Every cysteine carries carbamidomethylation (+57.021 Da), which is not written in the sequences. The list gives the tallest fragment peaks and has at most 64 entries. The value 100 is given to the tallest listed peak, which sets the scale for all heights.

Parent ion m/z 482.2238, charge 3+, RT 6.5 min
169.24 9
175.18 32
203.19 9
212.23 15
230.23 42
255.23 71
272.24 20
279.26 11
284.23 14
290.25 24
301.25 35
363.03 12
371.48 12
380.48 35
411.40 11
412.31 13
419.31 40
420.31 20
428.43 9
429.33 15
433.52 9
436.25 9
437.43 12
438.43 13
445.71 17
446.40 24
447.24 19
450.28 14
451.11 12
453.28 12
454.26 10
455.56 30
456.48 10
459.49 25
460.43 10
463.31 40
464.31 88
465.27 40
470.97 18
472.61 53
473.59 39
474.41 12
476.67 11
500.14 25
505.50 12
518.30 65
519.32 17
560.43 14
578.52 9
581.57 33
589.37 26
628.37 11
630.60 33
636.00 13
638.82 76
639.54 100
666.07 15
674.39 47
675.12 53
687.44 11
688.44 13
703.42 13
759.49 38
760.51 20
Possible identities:
1. PADSEKNNAVEDR - high
Mods: none
Chemical formula: C57H93N19O25
Calculated monoisotopic mass: 1443.6590 Da
Error: -6.5 ppm
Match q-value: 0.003
Protein: CUGBP Elav-like family member 1 (CELF1, Q92879)
Protein positions: 96-108
Organism: Homo sapiens
Measured neutral mass: 1443.650 Da
Assigned peaks:
169.24 9 b2
175.18 32 y1
203.19 9 unknown
212.23 15 unknown
230.23 42 unknown
255.23 71 unknown
272.24 20 y2-H2O
279.26 11 unknown
284.23 14 b3
290.25 24 y2
301.25 35 unknown
363.03 12 unknown
371.48 12 unknown
380.48 35 unknown
411.40 11 unknown
412.31 13 unknown
419.31 40 y3
420.31 20 unknown
428.43 9 unknown
429.33 15 unknown
433.52 9 unknown
436.25 9 unknown
437.43 12 unknown
438.43 13 unknown
445.71 17 unknown
446.40 24 unknown
447.24 19 unknown
450.28 14 unknown
451.11 12 unknown
453.28 12 unknown
454.26 10 unknown
455.56 30 unknown
456.48 10 unknown
459.49 25 unknown
460.43 10 unknown
463.31 40 unknown
464.31 88 b9^2
465.27 40 unknown
470.97 18 unknown
472.61 53 unknown
473.59 39 unknown
474.41 12 unknown
476.67 11 unknown
500.14 25 unknown
505.50 12 unknown
518.30 65 y4
519.32 17 y4 13C
560.43 14 unknown
578.52 9 b11^2
581.57 33 y10^2
589.37 26 y5
628.37 11 b6
630.60 33 unknown
636.00 13 b12^2
638.82 76 y11^2
639.54 100 unknown
666.07 15 unknown
674.39 47 y12^2
675.12 53 unknown
687.44 11 unknown
688.44 13 unknown
703.42 13 y6
759.49 38 unknown
760.51 20 unknown

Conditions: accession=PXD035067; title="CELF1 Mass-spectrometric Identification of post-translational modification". Taxon: Homo sapiens. The study asks how phosphorylation controls the stability of the RNA-binding protein CELF1 during epithelial-to-mesenchymal transition of breast epithelial cells. GFP-tagged CELF1 was expressed in MCF-10A cells treated with TGF-beta and the proteasome inhibitor MG-132, pulled down with GFP-trap, gel-purified and digested separately with trypsin or chymotrypsin to map post-translational modification sites. Recorded for this sample: strain: MCF-10A; material: cells, GFP-CELF1 immunoprecipitate gel band; genotype: overexpression of GFP-tagged wild-type CELF1; extract: trypsin digest. Protease for the digest: trypsin. The spectra come from Orbitrap Fusion Lumos, and fragmentation was by CID. Expect fragment mass errors of up to 0.5 m/z.